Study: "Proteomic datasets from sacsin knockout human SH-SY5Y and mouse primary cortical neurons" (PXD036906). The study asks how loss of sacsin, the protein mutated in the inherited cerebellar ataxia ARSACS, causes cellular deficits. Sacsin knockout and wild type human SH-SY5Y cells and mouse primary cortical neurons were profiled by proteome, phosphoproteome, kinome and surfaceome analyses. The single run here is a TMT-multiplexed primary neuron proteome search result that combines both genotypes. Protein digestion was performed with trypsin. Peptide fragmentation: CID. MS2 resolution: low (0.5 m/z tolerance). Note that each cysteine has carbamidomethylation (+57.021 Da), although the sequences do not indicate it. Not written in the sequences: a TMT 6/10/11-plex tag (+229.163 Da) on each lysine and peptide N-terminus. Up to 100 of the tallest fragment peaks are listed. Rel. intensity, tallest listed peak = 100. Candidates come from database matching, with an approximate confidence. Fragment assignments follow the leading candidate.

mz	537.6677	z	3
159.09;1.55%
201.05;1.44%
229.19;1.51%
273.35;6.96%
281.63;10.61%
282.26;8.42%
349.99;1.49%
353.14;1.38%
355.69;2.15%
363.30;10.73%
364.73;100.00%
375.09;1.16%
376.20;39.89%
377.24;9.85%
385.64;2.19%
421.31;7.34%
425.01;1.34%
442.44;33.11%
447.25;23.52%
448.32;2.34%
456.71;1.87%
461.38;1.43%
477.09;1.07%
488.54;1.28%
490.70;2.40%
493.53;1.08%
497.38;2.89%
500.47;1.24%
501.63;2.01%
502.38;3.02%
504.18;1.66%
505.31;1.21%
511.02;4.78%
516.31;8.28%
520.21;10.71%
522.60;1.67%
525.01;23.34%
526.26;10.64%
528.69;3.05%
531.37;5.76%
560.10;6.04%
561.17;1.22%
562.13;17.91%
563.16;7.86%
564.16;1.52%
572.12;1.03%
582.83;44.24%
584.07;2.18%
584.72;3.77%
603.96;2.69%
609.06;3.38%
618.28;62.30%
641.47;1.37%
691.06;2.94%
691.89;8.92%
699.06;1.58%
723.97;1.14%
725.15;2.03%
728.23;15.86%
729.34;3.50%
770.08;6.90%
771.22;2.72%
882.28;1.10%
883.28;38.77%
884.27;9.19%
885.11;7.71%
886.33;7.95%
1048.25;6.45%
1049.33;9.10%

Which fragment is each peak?
y1 +K	376.20
y2 +A	447.25
y5 +PAL	728.23
y5^2	364.73
y6^2 +I	421.31
b5^2	385.64
b6 +I	883.28
b6^2	442.44
b7^2 +P	490.70
b9^2 +AL	582.83
b10^2 +A	618.28
y8^2 or b8^2	526.26
y1 M+1	377.24
y2 M+1	448.32
y5 M+1	729.34
b6 M+1	884.27

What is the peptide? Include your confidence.
1. SQDPIIPALAK, probability 0.99

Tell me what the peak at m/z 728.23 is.
m/z 728.23 is identified as y5, representing the last 5 residues (PALAK), charge 1+.

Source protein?
Microtubule-associated protein 6 (Map6, Q7TSJ2), residues 808 to 818.

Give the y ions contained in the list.
y1, y2, y5 and y6.

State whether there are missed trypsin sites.
Zero missed sites.